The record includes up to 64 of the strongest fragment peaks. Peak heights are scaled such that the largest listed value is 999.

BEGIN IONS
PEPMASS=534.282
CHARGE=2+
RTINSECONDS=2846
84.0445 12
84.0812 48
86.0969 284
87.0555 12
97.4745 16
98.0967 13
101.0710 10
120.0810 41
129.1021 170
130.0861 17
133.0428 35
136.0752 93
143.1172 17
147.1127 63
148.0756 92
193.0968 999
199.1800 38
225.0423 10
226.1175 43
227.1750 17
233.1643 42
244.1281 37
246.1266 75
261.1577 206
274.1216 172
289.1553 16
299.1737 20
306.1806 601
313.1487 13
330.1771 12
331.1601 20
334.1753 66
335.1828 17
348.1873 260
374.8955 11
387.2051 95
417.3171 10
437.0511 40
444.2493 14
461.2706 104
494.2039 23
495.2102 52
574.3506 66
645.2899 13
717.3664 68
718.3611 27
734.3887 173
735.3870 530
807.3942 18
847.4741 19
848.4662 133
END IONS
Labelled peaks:
- 147.1127: y(1) +K
- 261.1577: y(2) +N
- 348.1873: y(3) +S
- 461.2706: y(4) +I
- 574.3506: y(5) +L
- 734.3887: y(6) +C[Carbamidomethyl]
- 847.4741: y(7) +I
- 334.1753: b(2) +[Carbamidomethyl]-YI
- 494.2039: b(3) +C[Carbamidomethyl]
- 807.3942: b(6) +LIS
- 129.1021: y(1)-H2O
- 130.0861: y(1)-NH3
- 244.1281: y(2)-NH3
- 330.1771: y(3)-H2O
- 331.1601: y(3)-NH3
- 444.2493: y(4)-NH3
- 717.3664: y(6)-NH3
- 193.0968: a(1)
- 306.1806: a(2)
- 199.1800: internal-LI-CO
- 227.1750: internal-LI
- 246.1266: internal-IC[Carbamidomethyl]-CO
- 274.1216: internal-IC[Carbamidomethyl]
- 387.2051: internal-IC[Carbamidomethyl]L
- 84.0812: K-NH3 immonium
- 86.0969: L/I immonium
- 87.0555: N immonium
- 133.0428: C(cam) immonium
- 136.0752: Y immonium
Top hit: [Carbamidomethyl]-YIC[Carbamidomethyl]LISNK (fairly confident)
Elemental formula: C47H78N12O14S
Calculated monoisotopic mass: 1066.5481 Da
Backbone bonds with an ion: 7 of 7
Organism: Paramecium tetraurelia
Neutral mass: 1066.549 Da
Order not fixed by the main ion series: none

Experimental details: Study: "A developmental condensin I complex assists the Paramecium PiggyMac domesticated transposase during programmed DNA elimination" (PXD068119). Species: Paramecium tetraurelia. Enzyme: trypsin. The experiment used timsTOF Pro 2 as its mass spectrometer.